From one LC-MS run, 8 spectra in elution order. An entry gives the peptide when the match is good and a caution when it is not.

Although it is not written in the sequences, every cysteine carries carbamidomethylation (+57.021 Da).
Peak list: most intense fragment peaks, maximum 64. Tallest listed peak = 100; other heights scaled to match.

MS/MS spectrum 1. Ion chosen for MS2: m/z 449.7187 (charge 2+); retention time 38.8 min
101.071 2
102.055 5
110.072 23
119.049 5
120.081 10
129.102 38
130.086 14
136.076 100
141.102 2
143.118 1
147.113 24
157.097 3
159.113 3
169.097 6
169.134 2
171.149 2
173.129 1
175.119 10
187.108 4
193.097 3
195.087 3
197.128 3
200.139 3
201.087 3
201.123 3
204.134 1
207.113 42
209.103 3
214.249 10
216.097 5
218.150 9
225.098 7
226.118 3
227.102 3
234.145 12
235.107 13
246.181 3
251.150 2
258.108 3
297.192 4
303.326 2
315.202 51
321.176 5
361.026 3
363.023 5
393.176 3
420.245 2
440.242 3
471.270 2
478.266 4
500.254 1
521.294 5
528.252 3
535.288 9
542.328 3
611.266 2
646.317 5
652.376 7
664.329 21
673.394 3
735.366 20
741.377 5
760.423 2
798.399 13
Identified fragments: y1 147.113, y2 218.150, y3 315.202, y4 478.266, y5 535.288, y6 664.329, y7 735.366, b2 235.107, y1-H2O 129.102, y1-NH3 130.086, y2-H2O 200.139, y2-NH3 201.123, y3-H2O 297.192, y6-H2O 646.317, a2 207.113, internal-PA-CO 141.102, internal-PA 169.097, internal-AE 201.087, internal-AEG 258.108, imm E 102.055, imm Y 136.076
Possible peptides: {"YAEGYPAK": "secure, 99%"}
Modifications: none
Explained intensity: 66%

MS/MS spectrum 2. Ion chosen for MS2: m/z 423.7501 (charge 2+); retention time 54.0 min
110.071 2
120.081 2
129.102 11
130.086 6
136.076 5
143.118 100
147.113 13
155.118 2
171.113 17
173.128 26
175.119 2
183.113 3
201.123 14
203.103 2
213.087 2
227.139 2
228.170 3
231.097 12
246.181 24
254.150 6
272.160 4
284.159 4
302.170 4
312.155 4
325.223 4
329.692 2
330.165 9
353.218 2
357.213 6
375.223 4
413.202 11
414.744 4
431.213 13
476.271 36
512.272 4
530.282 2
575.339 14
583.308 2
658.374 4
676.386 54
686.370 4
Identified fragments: y1 147.113, y2 246.181, y3 375.223, y4 476.271, y5 575.339, y6 676.386, b2 171.113, b3 272.160, y1-H2O 129.102, y1-NH3 130.086, y2-H2O 228.170, y3-H2O 357.213, y6-H2O 658.374, y6-H2O++ 329.692, b3-H2O 254.150, b4-H2O 353.218, b6-H2O 583.308, a2 143.118, precursor-H2O++ 414.744, internal-TV-CO 173.128, internal-TV-H2O 183.113, internal-TV 201.123, internal-TE-CO 203.103, internal-TE-H2O 213.087, internal-TE 231.097, internal-TVT-H2O 284.159, internal-TVT 302.170, internal-VTE-H2O 312.155, internal-VTE 330.165, internal-TVTE 431.213
Possible peptides: {"GITVTEVK": "uncertain, 45%", "GLTVTEVK": "uncertain, 45%"}

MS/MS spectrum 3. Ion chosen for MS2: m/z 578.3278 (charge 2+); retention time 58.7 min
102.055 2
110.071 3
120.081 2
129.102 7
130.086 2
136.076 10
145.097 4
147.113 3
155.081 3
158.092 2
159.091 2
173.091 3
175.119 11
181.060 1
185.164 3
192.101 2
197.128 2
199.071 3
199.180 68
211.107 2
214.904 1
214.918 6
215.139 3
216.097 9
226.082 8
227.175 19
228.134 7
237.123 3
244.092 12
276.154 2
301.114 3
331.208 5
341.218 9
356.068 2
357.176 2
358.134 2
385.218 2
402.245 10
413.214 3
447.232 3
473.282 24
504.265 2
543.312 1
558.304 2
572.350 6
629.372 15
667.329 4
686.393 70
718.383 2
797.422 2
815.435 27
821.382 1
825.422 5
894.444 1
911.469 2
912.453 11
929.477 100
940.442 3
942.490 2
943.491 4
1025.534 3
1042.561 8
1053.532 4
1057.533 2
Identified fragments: y1 175.119, y3 402.245, y6 686.393, y7 815.435, y8 929.477, y9 1042.561, b2 227.175, b3 341.218, y1-NH3 158.092, y3-NH3 385.218, y7-H2O 797.422, y8-H2O 911.469, y8-NH3 912.453, y9-NH3 1025.534, a2 199.180, internal-NE-CO 216.097, internal-NE-H2O 226.082, internal-IN 228.134, internal-NE 244.092, internal-INE 357.176, internal-QGIN 413.214, imm E 102.055
Possible peptides: {"IINEVQGINR": "probable, 95%"}
Modifications: none
Explained intensity: 71%

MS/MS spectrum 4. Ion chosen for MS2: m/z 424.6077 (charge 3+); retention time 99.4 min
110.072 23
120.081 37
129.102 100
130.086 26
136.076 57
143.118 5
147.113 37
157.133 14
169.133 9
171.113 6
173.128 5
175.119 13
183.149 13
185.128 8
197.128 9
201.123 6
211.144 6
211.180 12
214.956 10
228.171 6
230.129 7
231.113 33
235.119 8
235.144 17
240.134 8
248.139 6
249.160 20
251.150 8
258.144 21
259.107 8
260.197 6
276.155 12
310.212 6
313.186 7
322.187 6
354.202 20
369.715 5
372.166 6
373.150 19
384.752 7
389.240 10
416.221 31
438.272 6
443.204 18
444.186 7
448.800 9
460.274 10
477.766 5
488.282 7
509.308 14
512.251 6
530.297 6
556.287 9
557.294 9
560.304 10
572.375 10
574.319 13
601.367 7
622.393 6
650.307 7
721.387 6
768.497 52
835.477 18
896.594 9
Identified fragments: none made
Possible peptides: unidentified

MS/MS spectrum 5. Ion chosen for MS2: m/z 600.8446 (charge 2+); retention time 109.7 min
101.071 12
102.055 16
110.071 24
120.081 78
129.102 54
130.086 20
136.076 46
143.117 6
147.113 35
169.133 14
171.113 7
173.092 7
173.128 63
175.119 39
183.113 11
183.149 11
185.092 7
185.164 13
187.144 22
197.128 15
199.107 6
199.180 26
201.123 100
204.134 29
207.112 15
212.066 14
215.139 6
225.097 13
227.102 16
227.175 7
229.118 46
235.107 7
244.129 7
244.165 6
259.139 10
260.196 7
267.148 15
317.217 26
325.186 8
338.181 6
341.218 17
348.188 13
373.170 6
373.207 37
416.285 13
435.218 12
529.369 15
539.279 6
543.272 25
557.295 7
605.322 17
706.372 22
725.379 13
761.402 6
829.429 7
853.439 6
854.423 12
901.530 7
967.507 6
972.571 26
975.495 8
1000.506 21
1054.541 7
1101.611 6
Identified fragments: y1 147.113, y2 204.134, y3 317.217, y4 416.285, y5 529.369, y9 901.530, y10 972.571, y11 1101.611, b2 229.118, y1-H2O 129.102, y1-NH3 130.086, a2 201.123, internal-GDSI 373.170, imm E 102.055
Possible peptides: {"VEAGDSILVLGK": "secure, 99%"}
Modifications: none
Explained intensity: 34%

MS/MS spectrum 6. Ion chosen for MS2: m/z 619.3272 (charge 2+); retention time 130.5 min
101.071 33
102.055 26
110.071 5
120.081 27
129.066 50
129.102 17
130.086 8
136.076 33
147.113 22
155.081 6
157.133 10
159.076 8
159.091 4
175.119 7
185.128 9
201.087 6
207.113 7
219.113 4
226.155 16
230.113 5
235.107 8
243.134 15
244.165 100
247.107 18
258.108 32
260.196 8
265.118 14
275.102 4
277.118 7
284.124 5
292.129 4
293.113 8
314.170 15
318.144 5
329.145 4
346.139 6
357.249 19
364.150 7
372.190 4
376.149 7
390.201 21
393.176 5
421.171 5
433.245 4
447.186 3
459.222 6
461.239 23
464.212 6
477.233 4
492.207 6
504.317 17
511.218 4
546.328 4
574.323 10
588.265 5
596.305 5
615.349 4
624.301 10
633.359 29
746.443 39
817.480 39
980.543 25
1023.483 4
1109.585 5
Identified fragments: y1 147.113, y2 244.165, y3 357.249, y4 504.317, y5 633.359, y6 746.443, y7 817.480, y8 980.543, y9 1109.585, b2 129.066, b3 258.108, b4 421.171, b5 492.207, y1-H2O 129.102, y1-NH3 130.086, y2-H2O 226.155, y5-H2O 615.349, a2 101.071, a3 230.113, a4 393.176, a5 464.212, internal-AI-CO 157.133, internal-AI 185.128, internal-AE 201.087, internal-YA-CO 207.113, internal-YA 235.107, internal-IE 243.134, internal-EY-CO 265.118, internal-EY-H2O 275.102, internal-EF 277.118, internal-EY 293.113, internal-AIE 314.170, internal-AEY-H2O 346.139, internal-AEY 364.150, internal-IEF-H2O 372.190, internal-IEF 390.201, internal-AIEF 461.239, internal-EYAI 477.233, imm E 102.055, imm F 120.081, imm Y 136.076
Possible peptides: {"GAEYAIEFLPK": "secure, 99%"}
Modifications: none
Explained intensity: 84%

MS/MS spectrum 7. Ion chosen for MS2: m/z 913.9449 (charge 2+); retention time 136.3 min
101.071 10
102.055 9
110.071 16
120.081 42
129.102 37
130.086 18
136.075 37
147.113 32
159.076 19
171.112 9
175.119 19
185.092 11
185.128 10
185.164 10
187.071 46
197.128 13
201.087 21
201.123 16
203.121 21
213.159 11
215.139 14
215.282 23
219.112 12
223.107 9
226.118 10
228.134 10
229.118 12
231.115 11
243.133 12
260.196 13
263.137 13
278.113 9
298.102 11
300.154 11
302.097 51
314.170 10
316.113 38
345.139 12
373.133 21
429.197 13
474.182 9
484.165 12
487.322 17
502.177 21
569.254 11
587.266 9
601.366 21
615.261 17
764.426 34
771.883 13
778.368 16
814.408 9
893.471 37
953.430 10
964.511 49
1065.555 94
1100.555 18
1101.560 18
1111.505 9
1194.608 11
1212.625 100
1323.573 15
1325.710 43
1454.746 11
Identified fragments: none made
Possible peptides: not identified

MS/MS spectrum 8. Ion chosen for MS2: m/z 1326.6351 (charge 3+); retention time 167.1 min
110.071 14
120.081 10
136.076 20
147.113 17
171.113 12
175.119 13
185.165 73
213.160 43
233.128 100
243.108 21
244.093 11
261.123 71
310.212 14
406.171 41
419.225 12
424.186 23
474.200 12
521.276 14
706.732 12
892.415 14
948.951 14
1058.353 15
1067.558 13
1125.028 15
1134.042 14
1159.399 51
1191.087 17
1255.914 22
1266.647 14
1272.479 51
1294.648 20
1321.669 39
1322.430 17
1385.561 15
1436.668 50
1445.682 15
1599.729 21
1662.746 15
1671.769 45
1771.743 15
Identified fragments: none made
Possible peptides: no peptide assigned

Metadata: Conditions of this sample: organism: microbial mat metagenome (Epsilon- and Gammaproteobacteria); material: filamentous microbial biofilm; setting: shallow-water marine gas vent, about 3 m depth; extract: total protein, Laemmli buffer and urea, in-gel trypsin digest; method: label-free nanoLC-MS/MS, C18, Q Exactive HF, data-dependent acquisition. The peptides result from digestion with trypsin.